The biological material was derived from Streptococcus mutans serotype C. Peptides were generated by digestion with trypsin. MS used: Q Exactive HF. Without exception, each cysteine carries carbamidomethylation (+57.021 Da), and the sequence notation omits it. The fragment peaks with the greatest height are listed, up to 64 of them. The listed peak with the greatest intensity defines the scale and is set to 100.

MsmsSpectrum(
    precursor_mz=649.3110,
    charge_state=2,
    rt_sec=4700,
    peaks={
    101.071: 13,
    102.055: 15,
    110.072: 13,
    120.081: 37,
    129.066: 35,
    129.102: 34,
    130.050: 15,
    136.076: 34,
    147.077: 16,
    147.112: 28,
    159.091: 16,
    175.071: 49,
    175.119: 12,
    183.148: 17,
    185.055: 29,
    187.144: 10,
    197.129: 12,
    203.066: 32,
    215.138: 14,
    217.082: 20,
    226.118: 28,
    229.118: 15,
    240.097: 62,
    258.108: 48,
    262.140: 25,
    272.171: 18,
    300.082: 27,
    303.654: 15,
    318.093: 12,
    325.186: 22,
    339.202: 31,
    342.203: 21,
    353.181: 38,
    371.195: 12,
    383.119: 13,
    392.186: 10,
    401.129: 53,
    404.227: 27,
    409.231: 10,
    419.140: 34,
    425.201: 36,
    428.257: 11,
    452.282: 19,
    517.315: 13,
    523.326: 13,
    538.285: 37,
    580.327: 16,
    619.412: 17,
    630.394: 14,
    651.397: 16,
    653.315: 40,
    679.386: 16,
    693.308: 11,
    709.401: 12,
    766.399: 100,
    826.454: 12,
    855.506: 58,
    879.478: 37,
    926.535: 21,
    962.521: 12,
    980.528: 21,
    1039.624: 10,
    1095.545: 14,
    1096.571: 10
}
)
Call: DSDTIIDLYDK
Probability: 0.99
Mods: none | Molecular formula: C56H88N12O23 | Mass error: -0.8 ppm | Intensity explained: 48% | Backbone bonds with an ion: 9 of 10 | Organism: Streptococcus mutans | Observed mass: 1296.607 Da | Residues whose order the peaks leave open: D1-S2
Assignments: y6 766.399; b4-H2O 401.129; a2 175.071; y5 653.315; y4 538.285; y7 879.478; y3 425.201; y1-H2O 129.102; b4 419.140; immonium Y 136.076; b2 203.066; b2-H2O 185.055; y1 147.112; b3-H2O 300.082; y2 262.140; y8 980.528; int. IID 342.203; int. DT 217.082; int. ID 229.118; int. TI 215.138; y9 1095.545; b3 318.093; y8-H2O 962.521; int. TI-H2O 197.129; int. TI-CO 187.144
Another precursor seems to contribute: EQIAPQLLWAK, charge 2, m/z 648.87; its peaks: b2 258.108; b3 371.195; y3 404.227; y4 517.315; y5 630.394; y7 855.506; y9 1039.624